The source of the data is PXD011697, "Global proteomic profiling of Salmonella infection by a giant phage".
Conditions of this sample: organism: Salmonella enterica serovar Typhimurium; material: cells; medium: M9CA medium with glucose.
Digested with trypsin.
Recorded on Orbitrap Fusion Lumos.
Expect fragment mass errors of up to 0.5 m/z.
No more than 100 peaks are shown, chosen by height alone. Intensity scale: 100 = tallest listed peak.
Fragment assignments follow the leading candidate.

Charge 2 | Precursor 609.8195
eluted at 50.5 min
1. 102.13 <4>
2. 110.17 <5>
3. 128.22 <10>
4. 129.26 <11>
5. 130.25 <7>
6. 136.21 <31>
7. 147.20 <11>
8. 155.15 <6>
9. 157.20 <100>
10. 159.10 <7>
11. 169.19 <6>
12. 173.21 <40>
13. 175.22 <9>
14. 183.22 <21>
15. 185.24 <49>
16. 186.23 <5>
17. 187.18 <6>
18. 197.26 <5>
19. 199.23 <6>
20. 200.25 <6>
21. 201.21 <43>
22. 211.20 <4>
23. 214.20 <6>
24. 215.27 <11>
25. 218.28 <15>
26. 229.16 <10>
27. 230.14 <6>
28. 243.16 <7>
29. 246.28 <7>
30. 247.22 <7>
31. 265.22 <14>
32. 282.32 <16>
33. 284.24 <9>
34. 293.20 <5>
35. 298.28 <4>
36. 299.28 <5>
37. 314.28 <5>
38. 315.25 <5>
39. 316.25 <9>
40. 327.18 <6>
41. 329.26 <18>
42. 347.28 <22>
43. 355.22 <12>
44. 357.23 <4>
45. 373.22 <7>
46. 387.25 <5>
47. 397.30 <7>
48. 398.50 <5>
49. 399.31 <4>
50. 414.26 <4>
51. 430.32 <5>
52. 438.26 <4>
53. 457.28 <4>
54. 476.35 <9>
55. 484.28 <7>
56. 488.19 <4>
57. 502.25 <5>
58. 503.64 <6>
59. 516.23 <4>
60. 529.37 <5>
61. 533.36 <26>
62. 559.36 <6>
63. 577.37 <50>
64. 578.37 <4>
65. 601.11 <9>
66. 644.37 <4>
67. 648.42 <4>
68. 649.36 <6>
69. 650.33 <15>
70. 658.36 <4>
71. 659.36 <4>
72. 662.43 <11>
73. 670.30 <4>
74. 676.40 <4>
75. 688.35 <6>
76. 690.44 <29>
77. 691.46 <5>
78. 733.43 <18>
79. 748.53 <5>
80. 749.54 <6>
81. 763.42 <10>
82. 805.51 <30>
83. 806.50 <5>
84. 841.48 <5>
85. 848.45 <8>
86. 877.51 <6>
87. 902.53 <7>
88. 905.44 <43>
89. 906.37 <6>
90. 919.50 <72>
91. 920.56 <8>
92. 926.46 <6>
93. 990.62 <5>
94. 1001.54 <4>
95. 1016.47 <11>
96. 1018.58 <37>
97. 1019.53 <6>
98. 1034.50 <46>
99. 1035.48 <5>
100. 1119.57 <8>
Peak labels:
y(1)-H2O: 157.20
a(2): 173.21
y(1): 175.22
b(2)-H2O: 183.22
b(2): 201.21
y(2)-NH3: 229.16
y(2): 246.28
b(3)-H2O: 282.32
y(3)-H2O: 329.26
y(3): 347.28
b(4)-NH3: 397.30
b(4): 414.26
y(4): 476.35
b(5): 529.37
y(5)-H2O: 559.36
y(5): 577.37
y(5) iso1: 578.37
precursor-H2O^2: 601.11
y(6): 690.44
y(6) iso1: 691.46
y(7): 805.51
y(7) iso1: 806.50
y(8)-NH3: 902.53
y(8): 919.50
y(8) iso1: 920.56
y(9)-NH3: 1001.54
y(9): 1018.58
y(9) iso1: 1019.53
y(10): 1119.57
Possible sequences:
1) VTVNDITETAR, secure
Mods: none
Precursor error: -0.6 ppm
Share of listed intensity explained: 48%
Bond coverage: 10 of 10